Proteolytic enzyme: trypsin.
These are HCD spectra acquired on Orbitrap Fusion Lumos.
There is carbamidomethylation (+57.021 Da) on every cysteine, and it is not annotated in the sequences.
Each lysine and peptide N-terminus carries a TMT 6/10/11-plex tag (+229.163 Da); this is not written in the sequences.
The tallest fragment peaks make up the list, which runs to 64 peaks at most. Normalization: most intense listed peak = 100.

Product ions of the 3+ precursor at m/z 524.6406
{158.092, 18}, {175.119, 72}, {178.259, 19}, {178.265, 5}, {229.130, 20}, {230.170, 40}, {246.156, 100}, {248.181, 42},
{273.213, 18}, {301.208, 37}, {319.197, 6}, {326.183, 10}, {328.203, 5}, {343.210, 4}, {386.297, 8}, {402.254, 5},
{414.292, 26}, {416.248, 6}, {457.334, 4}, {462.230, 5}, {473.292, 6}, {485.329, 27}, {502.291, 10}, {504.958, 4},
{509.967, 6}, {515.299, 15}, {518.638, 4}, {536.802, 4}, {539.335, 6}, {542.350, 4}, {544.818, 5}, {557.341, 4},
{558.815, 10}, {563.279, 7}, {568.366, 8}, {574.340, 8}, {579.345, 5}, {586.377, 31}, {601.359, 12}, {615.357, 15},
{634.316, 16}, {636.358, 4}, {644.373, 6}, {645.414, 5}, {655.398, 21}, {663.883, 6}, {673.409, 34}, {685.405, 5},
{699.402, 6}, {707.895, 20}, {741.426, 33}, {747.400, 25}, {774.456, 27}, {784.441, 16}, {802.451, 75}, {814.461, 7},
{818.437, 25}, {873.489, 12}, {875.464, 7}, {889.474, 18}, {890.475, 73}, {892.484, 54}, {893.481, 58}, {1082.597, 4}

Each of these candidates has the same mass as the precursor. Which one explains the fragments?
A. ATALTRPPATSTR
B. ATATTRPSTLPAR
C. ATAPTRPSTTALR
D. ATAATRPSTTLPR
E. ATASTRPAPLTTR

B fits best. Counting the matched b and y ions gives 7 for A, 16 for B, 6 for C, 6 for D and 7 for E.

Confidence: 99%
Assignments:
158.092  y1-NH3
175.119  y1
229.130  y2-NH3
230.170  whole tag
246.156  y2
273.213  a1
301.208  b1
326.183  y3-NH3
343.210  y3
402.254  b2
416.248  b6^2
473.292  b3
518.638  prec-H2O^3
539.335  y5-H2O
557.341  y5
558.815  b9^2
574.340  b4
615.357  b10^2
636.358  y12^2
644.373  y6
663.883  b11^2
699.402  b12^2
741.426  y7
814.461  b6-NH3
1082.597  y10-NH3